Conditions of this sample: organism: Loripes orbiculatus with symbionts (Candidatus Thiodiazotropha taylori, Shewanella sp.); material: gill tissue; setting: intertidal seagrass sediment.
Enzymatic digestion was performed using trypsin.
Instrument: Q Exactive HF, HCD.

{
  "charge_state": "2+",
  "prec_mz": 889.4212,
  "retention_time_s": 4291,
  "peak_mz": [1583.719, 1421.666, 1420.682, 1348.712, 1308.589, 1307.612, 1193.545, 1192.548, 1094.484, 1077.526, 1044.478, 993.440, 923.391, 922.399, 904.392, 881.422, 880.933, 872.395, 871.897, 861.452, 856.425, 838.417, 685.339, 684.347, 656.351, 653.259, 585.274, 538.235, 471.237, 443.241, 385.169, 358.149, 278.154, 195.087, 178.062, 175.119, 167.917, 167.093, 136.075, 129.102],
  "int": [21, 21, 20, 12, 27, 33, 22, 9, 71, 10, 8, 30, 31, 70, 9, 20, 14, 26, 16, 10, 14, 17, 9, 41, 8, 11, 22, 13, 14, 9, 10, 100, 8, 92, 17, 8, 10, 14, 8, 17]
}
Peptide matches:
- GHYLNVTAPTADEMMK (secure, 99%)
Mods: none
Calculated monoisotopic mass: 1776.8175 Da
Precursor error: +5.8 ppm
Intensity explained: 73%
Cleavages seen: 10 of 15
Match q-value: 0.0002
Protein match: Form I ribulose bisphosphate carboxylase large subunit (JAZ07_16005, A0A9E4N5G2)
Location: 229-244
Observed mass: 1776.828 Da
Assignments: 358.149 = b3; 195.087 = b2; 1094.484 = y10; 922.399 = y8; 684.347 = b6; 1307.612 = y12; 993.440 = y9; 1193.545 = y11; 585.274 = b5; 1583.719 = y14; 1420.682 = y13; 838.417 = b8-18; 129.102 = y1-18; 167.093 = a2; 471.237 = b4; 856.425 = b8; 538.235 = y4; 653.259 = y5; 385.169 = internal PTAD; 443.241 = a4; 904.392 = y8-18; 278.154 = y2; 136.075 = imm Y; 656.351 = a6